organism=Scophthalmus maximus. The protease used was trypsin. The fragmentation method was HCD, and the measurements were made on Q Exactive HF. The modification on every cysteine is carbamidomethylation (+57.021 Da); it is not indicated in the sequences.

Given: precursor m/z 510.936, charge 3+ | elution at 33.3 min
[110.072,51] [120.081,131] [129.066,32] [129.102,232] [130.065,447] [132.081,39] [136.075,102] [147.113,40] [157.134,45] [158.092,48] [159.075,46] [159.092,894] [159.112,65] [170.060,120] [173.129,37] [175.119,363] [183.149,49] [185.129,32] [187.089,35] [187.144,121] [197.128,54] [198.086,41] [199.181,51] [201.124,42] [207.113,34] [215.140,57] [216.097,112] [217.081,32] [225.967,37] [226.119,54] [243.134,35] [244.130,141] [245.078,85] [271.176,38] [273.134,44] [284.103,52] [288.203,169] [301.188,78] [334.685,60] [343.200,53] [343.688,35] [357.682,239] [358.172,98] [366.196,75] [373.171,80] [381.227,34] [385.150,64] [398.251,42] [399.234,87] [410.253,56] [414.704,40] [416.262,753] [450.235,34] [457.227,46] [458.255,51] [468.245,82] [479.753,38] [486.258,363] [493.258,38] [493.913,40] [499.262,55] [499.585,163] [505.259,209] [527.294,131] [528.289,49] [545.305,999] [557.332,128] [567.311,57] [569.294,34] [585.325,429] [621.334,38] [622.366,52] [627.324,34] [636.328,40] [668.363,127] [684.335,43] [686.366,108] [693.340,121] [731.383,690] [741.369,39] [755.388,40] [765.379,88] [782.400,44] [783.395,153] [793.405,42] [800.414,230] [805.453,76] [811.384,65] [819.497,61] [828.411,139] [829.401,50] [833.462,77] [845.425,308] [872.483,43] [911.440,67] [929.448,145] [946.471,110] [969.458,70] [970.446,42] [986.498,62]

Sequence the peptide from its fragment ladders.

The precursor, m/z 510.936 with charge state 3+, has neutral mass 1529.786 Da.

y ladder, read from the C-terminal end, beginning with water plus a proton (19.018):
y1 175.119: +156.101 = R
y2 288.203: +113.084 = L/I
y3 416.262: +128.059 = Q
y4 545.305: +129.043 = E
y5 731.383: +186.078 = W
y6 845.425: +114.042 = N
y7 946.471: +101.046 = T
Final y -> MH+: 584.32 = a gap that this step does not resolve

b series read N-terminus first; origin at a proton (1.007):
b2 244.130: +243.123 = possibly D + K, or R + S (order not shown)
b3 373.171: +129.041 = E
b4 486.258: +113.087 = L/I
b5 585.325: +99.067 = V
b6 686.366: +101.041 = T
b7 800.414: +114.048 = N
b8 986.498: +186.084 = W

These singly charged ions give only part of the sequence: {243.123}ELVTNWEQLR. L is written for L/I.

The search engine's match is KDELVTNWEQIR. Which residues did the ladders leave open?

- KD: calculated 243.122, observed 243.123
Its calculated mass is 1529.784 Da, and the precursor gives 1529.786.

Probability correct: 99%
Fragment assignments: 158.09 is y1-NH3, 159.09 is immonium W, 173.13 is int(VT-CO), 175.12 is y1, 187.09 is b3++, 198.09 is int(TN-H2O), 201.12 is int(VT), 215.14 is int(EL-CO), 216.10 is int(TN), 217.08 is int(DE-CO), 226.12 is b2-H2O, 243.13 is int(EL), 244.13 is b2, 245.08 is int(DE), 271.18 is y2-NH3, 288.20 is y2, 334.69 is b6-H2O++, 343.69 is b6++, 357.68 is y5-NH3++, 366.20 is y5++, 373.17 is b3, 398.25 is y3-H2O, 399.23 is y3-NH3, 414.70 is y6-NH3++, 416.26 is y3, 457.23 is int(DELV), 468.25 is b4-H2O, 486.26 is b4, 505.26 is p-NH3+++, 527.29 is y4-H2O, 545.31 is y4, 557.33 is a5, 567.31 is b5-H2O, 585.33 is b5, 668.36 is b6-H2O, 686.37 is b6, 693.34 is y11-NH3++, 731.38 is y5, 782.40 is b7-H2O, 783.40 is b7-NH3, 800.41 is b7, 845.43 is y6, 929.45 is y7-NH3, 946.47 is y7, 969.46 is b8-NH3, 986.50 is b8